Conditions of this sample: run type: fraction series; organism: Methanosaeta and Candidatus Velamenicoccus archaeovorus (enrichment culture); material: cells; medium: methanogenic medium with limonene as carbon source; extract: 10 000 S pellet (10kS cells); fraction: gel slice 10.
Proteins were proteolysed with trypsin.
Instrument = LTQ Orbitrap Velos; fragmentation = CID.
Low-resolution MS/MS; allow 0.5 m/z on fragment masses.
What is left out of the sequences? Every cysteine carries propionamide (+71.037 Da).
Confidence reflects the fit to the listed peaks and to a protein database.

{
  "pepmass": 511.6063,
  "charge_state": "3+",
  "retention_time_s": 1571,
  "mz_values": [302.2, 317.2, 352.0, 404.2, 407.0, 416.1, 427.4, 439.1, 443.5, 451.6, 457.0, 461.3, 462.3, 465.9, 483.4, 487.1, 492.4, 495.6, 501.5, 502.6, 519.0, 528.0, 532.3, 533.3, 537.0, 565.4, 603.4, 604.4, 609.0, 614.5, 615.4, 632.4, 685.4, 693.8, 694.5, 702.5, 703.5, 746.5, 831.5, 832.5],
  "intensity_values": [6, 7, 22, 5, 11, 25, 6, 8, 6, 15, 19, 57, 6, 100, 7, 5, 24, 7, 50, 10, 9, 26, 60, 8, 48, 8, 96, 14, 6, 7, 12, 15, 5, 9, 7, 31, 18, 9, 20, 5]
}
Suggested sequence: KSTPFAAQVAAGDAAK (prob. 0.99)
Chemical formula: C67H109N19O22
Error: -1.6 ppm
Share of listed intensity explained: 86%
Bond coverage: 7 of 15
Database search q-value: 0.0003
Peak assignments: 404.2 is y4, 461.3 is y5, 532.3 is y6, 603.4 is y7, 302.2 is y7^2, 702.5 is y8, 352.0 is y8^2, 451.6 is y10^2, 609.0 is y13^2, 317.2 is b3, 632.4 is b6, 831.5 is b8, 465.9 is b9^2, 501.5 is b10^2, 537.0 is b11^2, 565.4 is b12^2, 615.4 is b6-17, 457.0 is b9-18^2, 492.4 is b10-18^2, 528.0 is b11-18^2, 416.1 is y9^2 or b8^2, 693.8 is b15^2 or y15-18^2, 462.3 is y5 isotope, 533.3 is y6 isotope, 604.4 is y7 isotope, 832.5 is b8 isotope